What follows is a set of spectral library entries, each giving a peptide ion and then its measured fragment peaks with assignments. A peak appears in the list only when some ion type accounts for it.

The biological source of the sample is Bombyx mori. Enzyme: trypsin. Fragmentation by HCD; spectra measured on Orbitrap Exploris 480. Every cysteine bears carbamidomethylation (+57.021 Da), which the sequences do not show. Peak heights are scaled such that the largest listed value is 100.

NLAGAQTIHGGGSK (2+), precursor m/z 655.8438
(147.113, 10) (y1)
(200.140, 100) (a2)
(211.108, 8) (b2-NH3)
(228.135, 62) (b2)
(282.145, 7) (b3-NH3)
(299.172, 28) (b3)
(313.188, 6) (int LAGA)
(356.195, 6) (b4)
(405.211, 22) (y5)
(506.764, 7) (y11++)
(542.274, 53) (y6)
(598.825, 5) (y13++)
(756.402, 23) (y8)
(866.445, 5) (y9-H2O)
(867.437, 10) (y9-NH3)
(884.459, 16) (y9)
(955.494, 15) (y10)
(994.512, 5) (y11-H2O)
(1012.520, 62) (y11)
(1065.549, 5) (y12-H2O)
(1066.537, 6) (y12-NH3)
(1083.558, 66) (y12)
Match confidence: 99%

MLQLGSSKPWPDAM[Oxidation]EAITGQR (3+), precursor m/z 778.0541
(175.119, 30) (y1)
(217.138, 100) (a2)
(245.132, 32) (b2)
(360.198, 15) (y3)
(373.192, 56) (b3)
(461.251, 26) (y4)
(574.336, 21) (y5)
(602.787, 23) (y11++)
(645.372, 29) (y6)
(744.352, 13) (y13++)
(756.398, 12) (y7-H2O)
(774.414, 26) (y7)
(891.946, 13) (y17-CH4SO++)
(921.456, 11) (y8)
(923.946, 28) (y17++)
(928.489, 15) (y9-CH4SO)
(948.491, 14) (y18-CH4SO++)
(980.484, 21) (y18++)
(992.487, 16) (y9)
(1140.568, 34) (y11-CH4SO)
(1204.568, 52) (y11)
(1423.701, 49) (y13-CH4SO)
(1487.701, 52) (y13)
Match confidence: 99%

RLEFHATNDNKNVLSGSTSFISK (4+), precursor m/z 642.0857
(234.145, 53) (y2)
(342.186, 87) (b5++)
(347.230, 15) (y3)
(377.707, 28) (b6++)
(399.238, 30) (b3)
(428.228, 20) (b7++)
(480.910, 33) (b12+++)
(513.930, 19) (b13+++)
(542.763, 30) (b9++)
(546.309, 61) (b4)
(581.330, 17) (y5)
(599.792, 34) (b10++)
(663.833, 35) (b11++)
(683.366, 32) (b5)
(711.858, 20) (b12-H2O++)
(712.344, 18) (b12-NH3++)
(720.859, 23) (b12++)
(754.400, 17) (b6)
(770.398, 22) (b13++)
(826.436, 38) (y8)
(913.465, 100) (y9)
(1026.552, 44) (y10)
Match confidence: 99%

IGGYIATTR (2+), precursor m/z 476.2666
(112.087, 3) (Imm-R-NH3)
(136.076, 32) (Imm-Y)
(143.118, 8) (a2)
(157.134, 5) (int IA-CO)
(158.093, 5) (y1-NH3)
(171.113, 17) (b2)
(175.120, 32) (y1)
(185.128, 3) (int IA)
(193.097, 8) (int GY-CO)
(221.093, 2) (int GY)
(228.135, 15) (b3)
(259.141, 3) (y2-NH3)
(276.168, 2) (y2)
(278.115, 7) (int GGY)
(363.204, 16) (a4)
(377.219, 7) (y3)
(391.199, 5) (b4)
(431.224, 3) (y4-NH3)
(448.254, 32) (y4)
(561.337, 32) (y5)
(676.369, 2) (b7)
(724.402, 8) (y6)
(781.422, 30) (y7)
(821.413, 2) (y8-NH3)
(838.444, 100) (y8)
Match confidence: 99%

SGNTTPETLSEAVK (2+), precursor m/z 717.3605
(198.088, 6) (int NT-H2O)
(216.098, 8) (int NT)
(227.102, 5) (int PE)
(246.181, 5) (y2)
(259.105, 11) (b3)
(317.220, 5) (y3)
(328.152, 7) (int TPE)
(342.142, 8) (b4-H2O)
(360.152, 8) (b4)
(441.239, 5) (int PETL)
(443.190, 18) (b5-H2O)
(444.180, 4) (b5-NH3)
(446.263, 4) (y4)
(461.204, 4) (b5)
(487.266, 7) (y9++)
(533.297, 9) (y5)
(646.373, 4) (y6)
(657.311, 4) (int PETLSE)
(708.365, 5) (precursor-H2O++)
(708.839, 5) (precursor-NH3++)
(747.432, 9) (y7)
(876.467, 5) (y8)
(955.523, 5) (y9-H2O)
(973.524, 100) (y9)
(1074.566, 13) (y10)
(1175.615, 6) (y11)
Match confidence: 99%

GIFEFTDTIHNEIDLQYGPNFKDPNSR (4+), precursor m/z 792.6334
(262.152, 72) (y2)
(318.182, 23) (b3)
(473.249, 100) (y4)
(537.773, 15) (y9++)
(538.270, 15) (y9++ isotope)
(566.284, 23) (y10++)
(588.275, 15) (y5)
(647.815, 15) (y11++)
(715.339, 15) (y18+++)
(716.364, 15) (y6)
(768.387, 8) (y13++)
(768.884, 10) (y13++ isotope)
(858.753, 8) (y22+++)
(859.083, 14) (y22+++ isotope)
(863.437, 8) (y7)
(907.767, 13) (y23+++)
(1003.987, 9) (y17++)
(1004.486, 17) (y17++ isotope)
(1072.524, 19) (y18++)
(1074.532, 20) (y9)
(1087.496, 8) (b19-NH3++)
(1131.557, 29) (y10)
(1132.551, 29) (y10 isotope)
(1217.590, 11) (b21-H2O++)
(1294.627, 18) (y11)
(1295.620, 24) (y11 isotope)
Match confidence: 99%